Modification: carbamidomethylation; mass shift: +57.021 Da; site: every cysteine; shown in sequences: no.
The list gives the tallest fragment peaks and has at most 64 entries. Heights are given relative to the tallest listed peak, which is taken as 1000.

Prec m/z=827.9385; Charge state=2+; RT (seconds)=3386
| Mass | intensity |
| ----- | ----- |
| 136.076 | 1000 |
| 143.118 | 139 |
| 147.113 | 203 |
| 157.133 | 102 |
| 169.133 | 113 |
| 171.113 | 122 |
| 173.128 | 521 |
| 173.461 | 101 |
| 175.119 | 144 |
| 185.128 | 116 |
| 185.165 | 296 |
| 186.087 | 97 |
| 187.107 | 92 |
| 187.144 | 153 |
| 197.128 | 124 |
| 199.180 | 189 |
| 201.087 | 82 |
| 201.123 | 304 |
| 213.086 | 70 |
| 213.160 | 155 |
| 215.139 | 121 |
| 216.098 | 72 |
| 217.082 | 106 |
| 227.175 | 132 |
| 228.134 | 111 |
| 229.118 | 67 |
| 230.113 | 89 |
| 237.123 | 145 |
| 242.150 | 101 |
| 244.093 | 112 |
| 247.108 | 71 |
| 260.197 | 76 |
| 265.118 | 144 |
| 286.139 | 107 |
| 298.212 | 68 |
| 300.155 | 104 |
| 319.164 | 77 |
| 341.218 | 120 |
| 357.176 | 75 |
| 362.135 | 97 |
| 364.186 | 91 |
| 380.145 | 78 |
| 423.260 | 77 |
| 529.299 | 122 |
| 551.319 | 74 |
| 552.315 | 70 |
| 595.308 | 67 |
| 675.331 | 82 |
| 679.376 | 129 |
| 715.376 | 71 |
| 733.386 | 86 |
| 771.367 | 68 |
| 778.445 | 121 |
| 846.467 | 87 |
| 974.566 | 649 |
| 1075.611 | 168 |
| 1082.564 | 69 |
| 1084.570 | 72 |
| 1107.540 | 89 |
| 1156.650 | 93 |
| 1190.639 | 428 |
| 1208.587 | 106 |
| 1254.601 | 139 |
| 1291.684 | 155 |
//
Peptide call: SLYTDTPVVQQYLK, probability 99%
Monoisotopic mass: 1653.8614 Da
Precursor error: +0.6 ppm
Intensity explained: 55%
Bond coverage: 11 of 13
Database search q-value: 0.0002
Peak labels: [(136.076, "immonium Y"), (147.113, "y1"), (169.133, "PV-CO internal"), (173.128, "a2"), (197.128, "PV internal"), (201.123, "b2"), (217.082, "TD internal"), (228.134, "VQ internal"), (237.123, "YT-CO internal"), (247.108, "YT-H2O internal"), (260.197, "y2"), (265.118, "YT internal"), (362.135, "YTD-H2O internal"), (364.186, "b3"), (380.145, "YTD internal"), (423.260, "y3"), (551.319, "y4"), (552.315, "PVVQQ internal"), (679.376, "y5"), (715.376, "PVVQQY internal"), (778.445, "y6"), (974.566, "y8"), (1075.611, "y9"), (1190.639, "y10"), (1291.684, "y11")]

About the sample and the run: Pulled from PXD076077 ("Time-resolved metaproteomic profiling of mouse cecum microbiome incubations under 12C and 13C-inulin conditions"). For digestion, trypsin was used. Acquired on Orbitrap Fusion with HCD.